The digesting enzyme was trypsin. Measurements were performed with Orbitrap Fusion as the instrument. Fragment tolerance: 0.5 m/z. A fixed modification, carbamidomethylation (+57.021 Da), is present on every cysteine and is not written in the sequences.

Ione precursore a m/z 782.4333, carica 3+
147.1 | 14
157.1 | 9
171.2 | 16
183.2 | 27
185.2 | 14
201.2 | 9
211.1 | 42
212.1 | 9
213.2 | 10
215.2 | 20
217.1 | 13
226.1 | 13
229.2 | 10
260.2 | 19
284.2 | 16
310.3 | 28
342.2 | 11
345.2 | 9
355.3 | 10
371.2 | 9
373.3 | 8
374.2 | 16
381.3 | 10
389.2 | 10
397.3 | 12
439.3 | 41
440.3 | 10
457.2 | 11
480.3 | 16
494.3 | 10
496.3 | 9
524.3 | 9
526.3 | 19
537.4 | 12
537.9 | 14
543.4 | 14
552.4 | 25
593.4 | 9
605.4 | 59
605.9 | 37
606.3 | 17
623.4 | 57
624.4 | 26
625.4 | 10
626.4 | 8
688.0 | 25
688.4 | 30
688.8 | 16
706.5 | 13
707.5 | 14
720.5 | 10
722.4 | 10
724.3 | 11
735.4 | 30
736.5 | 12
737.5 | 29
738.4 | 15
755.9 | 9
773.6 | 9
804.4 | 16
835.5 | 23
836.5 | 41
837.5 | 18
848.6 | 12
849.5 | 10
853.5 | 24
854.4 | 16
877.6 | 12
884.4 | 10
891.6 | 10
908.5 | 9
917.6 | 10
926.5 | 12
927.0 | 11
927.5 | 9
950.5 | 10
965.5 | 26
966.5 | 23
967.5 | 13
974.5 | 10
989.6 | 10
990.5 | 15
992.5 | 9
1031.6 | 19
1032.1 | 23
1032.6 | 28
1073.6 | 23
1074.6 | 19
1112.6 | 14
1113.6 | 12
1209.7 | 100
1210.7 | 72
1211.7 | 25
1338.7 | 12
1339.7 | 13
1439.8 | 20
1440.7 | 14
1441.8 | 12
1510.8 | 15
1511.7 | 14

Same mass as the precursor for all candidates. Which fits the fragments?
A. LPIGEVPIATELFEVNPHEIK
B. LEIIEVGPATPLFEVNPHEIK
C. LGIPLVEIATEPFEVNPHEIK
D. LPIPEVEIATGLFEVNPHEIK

Option C, LGIPLVEIATEPFEVNPHEIK. For the b and y ions, the match counts are 12 for A, 9 for B, 25 for C and 12 for D.

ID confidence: 0.99
Interpreted peaks: 147.1: y1, 171.2: b2, 260.2: y2, 284.2: b3, 371.2: y3-H2O, 381.3: b4, 389.2: y3, 526.3: y4, 593.4: b6, 605.4: y10(2+), 623.4: y5, 624.4: y5+i, 720.5: y12(2+) or y6-NH3, 722.4: b7, 737.5: y6, 738.4: y6+i, 755.9: y13(2+) or b14(2+), 835.5: b8, 836.5: y7, 837.5: y7+i, 926.5: y16(2+), 965.5: y8, 1031.6: y18(2+), 1112.6: y9, 1113.6: y9+i, 1209.7: y10, 1210.7: y10+i, 1338.7: y11, 1339.7: y11+i, 1439.8: y12, 1440.7: y12+i, 1510.8: y13, 1511.7: y13+i